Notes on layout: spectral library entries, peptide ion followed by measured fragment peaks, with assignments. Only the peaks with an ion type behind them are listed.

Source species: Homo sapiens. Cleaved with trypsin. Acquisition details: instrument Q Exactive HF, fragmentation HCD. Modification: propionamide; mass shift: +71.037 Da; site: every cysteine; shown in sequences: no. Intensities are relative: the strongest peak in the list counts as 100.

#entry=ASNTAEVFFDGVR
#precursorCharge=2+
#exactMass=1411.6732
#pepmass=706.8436
# M/Z	RA	Annotation
120.080	16	immonium F
131.081	9	a_2
155.081	9	internal TA-H2O
159.076	14	b_2
173.091	9	internal TA
175.118	31	y_1
188.102	11	internal NT-CO
198.086	13	internal NT-H2O
202.081	10	internal SN
216.097	26	internal NT
273.117	11	b_3
285.118	14	internal SNT-H2O
303.128	9	internal SNT
331.207	85	y_3
356.153	27	b_4-H2O
374.164	18	b_4
427.191	17	b_5-H2O
445.199	6	b_5
446.236	13	y_4
556.230	9	b_6-H2O
593.300	30	y_5
656.287	7	b_7-NH3
740.368	100	y_6
839.436	68	y_7
968.478	92	y_8
1039.516	66	y_9
1140.557	23	y_10
END
Confidence in the match: 99%

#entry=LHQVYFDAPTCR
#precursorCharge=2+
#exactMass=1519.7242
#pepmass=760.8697
# M/Z	RA	Annotation
110.071	36	immonium H
120.081	9	immonium F
136.075	24	immonium Y
175.118	32	y_1
223.155	15	a_2
251.149	100	b_2
266.122	5	internal HQ
379.207	47	b_3
478.276	13	b_4
547.266	15	y_4
618.300	70	y_5
704.324	12	y_11²⁺
733.326	11	y_6
880.389	15	y_7
1043.449	33	y_8
1142.535	29	y_9
1270.586	40	y_10
END
Confidence in the match: 99%

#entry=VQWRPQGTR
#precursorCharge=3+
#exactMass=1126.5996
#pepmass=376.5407
# M/Z	RA	Annotation
84.045	15	immonium Q-NH3
112.087	8	immonium R-NH3
159.091	8	immonium W
175.119	20	y_1
200.139	6	a_2
211.107	19	b_2-NH3
228.134	10	b_2
279.652	6	y_5²⁺
343.186	6	internal WR
357.704	6	y_6²⁺
450.742	100	y_7²⁺
505.768	10	y_8-H2O²⁺
506.261	35	y_8-NH3²⁺
514.772	61	y_8²⁺
558.299	30	y_5
END
Confidence in the match: 99%